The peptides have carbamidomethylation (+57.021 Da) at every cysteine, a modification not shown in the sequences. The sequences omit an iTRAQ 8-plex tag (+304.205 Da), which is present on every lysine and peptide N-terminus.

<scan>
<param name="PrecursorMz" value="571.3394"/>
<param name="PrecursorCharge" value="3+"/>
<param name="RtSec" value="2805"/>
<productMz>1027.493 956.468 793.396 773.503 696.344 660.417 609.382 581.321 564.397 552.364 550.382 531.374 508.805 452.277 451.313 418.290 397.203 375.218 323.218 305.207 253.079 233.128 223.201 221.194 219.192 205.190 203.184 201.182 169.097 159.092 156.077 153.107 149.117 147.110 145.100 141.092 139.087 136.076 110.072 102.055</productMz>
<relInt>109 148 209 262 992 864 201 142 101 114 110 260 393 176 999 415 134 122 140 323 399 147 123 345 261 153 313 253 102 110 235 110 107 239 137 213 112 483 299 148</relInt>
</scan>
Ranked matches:
* LLELADGSGTK, almost certain
Modified residues: only the fixed ones | Chemical formula: C61[13C]14H130N18[15N]2O24 | Theoretical neutral mass: 1710.9977 Da | Backbone bonds with an ion: 7 of 10 | Protein: Chitin-binding type-4 domain-containing protein (C7M84_002279, A0A3R7QUR6) | Observed mass: 1710.996 Da | Specificity: one end was not made by the enzyme
Peak identities:
m/z 451.313: y1+
m/z 552.364: y2+
m/z 609.382: y3+
m/z 418.290: b1+
m/z 531.374: b2+
m/z 660.417: b3+
m/z 773.503: b4+
m/z 102.055: imm(E)
m/z 305.207: tag ion

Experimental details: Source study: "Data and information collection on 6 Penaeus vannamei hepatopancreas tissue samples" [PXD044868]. Derived from Penaeus vannamei. The sample: material: hepatopancreas; treatment: white spot syndrome virus infection; time: 12 h post infection. The digestion used trypsin. What were the spectra measured on? Q Exactive HF.